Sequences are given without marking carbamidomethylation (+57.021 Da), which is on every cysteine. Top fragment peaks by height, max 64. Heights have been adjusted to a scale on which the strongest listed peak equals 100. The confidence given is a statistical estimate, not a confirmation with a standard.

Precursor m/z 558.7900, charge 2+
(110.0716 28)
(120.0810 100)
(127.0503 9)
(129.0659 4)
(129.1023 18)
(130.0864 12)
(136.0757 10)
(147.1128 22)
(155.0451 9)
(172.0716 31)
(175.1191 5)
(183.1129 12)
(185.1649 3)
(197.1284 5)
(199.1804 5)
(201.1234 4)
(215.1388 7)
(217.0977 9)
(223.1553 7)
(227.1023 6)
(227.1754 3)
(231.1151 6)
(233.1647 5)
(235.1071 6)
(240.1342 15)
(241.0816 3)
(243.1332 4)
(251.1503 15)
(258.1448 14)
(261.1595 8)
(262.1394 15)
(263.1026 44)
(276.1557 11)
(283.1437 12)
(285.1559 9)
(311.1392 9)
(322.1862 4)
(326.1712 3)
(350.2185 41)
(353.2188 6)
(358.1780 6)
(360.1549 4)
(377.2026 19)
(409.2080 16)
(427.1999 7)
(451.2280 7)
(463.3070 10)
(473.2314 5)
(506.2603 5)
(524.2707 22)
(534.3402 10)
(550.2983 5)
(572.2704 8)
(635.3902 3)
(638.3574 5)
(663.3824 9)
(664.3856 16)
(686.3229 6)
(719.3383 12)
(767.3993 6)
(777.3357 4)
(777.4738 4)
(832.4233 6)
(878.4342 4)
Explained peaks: y1 at 147.11, y2 at 262.14, y3 at 409.21, y4 at 572.27, y5 at 719.34, y6 at 832.42, b2 at 172.07, b3 at 285.16, y1-H2O at 129.10, y1-NH3 at 130.09, b2-NH3 at 155.05, imm F at 120.08, imm Y at 136.08
Best hit: GNLLFYFDK [almost certain]
Modifications: none
Formula: C55H77N11O14
Error: +0.3 ppm
Explained intensity: 36%
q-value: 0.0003
Measured neutral mass: 1115.565 Da

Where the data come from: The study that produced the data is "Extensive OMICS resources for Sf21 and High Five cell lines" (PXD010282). Species in the dataset: Spodoptera frugiperda and Trichoplusia ni. Digested with trypsin. Multiply charged fragments may be listed at their singly charged m/z, since the data were charge-deconvoluted.